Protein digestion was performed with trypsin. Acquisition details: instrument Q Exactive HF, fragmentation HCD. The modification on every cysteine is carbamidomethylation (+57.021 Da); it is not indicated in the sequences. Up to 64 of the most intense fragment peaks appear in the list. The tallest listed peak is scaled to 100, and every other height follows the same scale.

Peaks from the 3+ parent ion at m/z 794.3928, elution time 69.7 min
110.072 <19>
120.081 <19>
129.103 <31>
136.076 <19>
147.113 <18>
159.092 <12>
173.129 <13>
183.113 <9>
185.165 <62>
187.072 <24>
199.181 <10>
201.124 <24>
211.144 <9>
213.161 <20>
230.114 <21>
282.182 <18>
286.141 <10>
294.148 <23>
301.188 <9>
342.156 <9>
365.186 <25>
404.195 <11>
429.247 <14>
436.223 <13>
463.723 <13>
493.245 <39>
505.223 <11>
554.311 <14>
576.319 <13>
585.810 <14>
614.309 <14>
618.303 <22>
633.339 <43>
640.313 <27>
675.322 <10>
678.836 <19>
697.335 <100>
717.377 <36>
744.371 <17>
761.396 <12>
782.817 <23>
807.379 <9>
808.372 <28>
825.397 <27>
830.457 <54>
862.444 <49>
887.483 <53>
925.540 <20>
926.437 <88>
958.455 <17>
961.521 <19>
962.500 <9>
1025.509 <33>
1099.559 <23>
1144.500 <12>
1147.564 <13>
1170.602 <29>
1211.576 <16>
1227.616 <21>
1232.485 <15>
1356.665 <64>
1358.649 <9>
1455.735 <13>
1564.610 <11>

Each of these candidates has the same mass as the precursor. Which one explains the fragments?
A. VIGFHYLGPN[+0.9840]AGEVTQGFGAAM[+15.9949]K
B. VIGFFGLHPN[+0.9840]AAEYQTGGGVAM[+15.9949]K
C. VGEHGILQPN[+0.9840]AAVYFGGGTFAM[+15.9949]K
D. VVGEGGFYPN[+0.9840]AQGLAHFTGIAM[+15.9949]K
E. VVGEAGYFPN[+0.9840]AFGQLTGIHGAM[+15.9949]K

The answer is A. b and y ions matched to peaks: 25 for A, 4 for B, 4 for C, 3 for D and 3 for E.

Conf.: 0.95
Ion assignments:
imm(H) 110.072
imm(F) 120.081
y(1)-18 129.103
imm(Y) 136.076
y(1) 147.113
internal-VT-28 173.129
internal-VT-18 183.113
a(2) 185.165
internal-N[+0.9840]A 187.072
internal-VT 201.124
b(2) 213.161
internal-TQ 230.114
internal-GEV 286.141
y(2) 294.148
y(3)-64 301.188
internal-GFH 342.156
y(3) 365.186
y(5)-64 429.247
y(4) 436.223
y(9)(2+) 463.723
y(5) 493.245
internal-GFHY 505.223
b(5) 554.311
y(6)-64 576.319
b(11)(2+) 585.810
b(12)(2+) 614.309
y(7)-64 633.339
y(6) 640.313
b(13)(2+) 678.836
y(7) 697.335
b(6) 717.377
y(8)-64 761.396
y(8)-17 808.372
y(8) 825.397
b(7) 830.457
y(9)-64 862.444
b(8) 887.483
y(9) 926.437
y(10) 1025.509
b(10) 1099.559
b(11) 1170.602
y(12) 1211.576
b(12) 1227.616
b(13) 1356.665
b(14) 1455.735